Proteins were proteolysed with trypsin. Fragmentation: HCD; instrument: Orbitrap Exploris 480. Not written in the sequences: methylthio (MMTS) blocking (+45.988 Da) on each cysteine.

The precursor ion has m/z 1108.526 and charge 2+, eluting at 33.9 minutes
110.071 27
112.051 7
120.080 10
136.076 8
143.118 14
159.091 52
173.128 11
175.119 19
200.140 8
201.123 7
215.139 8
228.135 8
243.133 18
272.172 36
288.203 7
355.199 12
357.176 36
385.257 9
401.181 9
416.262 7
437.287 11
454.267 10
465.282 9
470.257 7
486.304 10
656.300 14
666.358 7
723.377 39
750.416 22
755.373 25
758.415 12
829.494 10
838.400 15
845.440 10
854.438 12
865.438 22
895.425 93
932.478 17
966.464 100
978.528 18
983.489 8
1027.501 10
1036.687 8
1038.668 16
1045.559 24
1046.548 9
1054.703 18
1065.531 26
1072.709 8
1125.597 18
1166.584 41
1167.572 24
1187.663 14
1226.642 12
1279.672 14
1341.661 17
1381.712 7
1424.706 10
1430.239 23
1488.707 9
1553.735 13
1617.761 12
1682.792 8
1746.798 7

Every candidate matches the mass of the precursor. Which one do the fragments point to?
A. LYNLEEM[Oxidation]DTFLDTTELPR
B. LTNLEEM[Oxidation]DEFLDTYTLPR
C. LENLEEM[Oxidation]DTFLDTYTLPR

C

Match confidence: 0.99
Peak labels:
mz,ion
120.08,imm(F)
136.08,imm(Y)
175.12,y1
215.14,a2
243.13,b2
272.17,y2
357.18,b3
385.26,y3
470.26,b4
486.30,y4
750.42,y6
865.44,y7
978.53,y8
1125.60,y9
1226.64,y10
1341.66,y11
1424.71,y12-CH4SO
1488.71,y12
1617.76,y13
1682.79,y14-CH4SO
1746.80,y14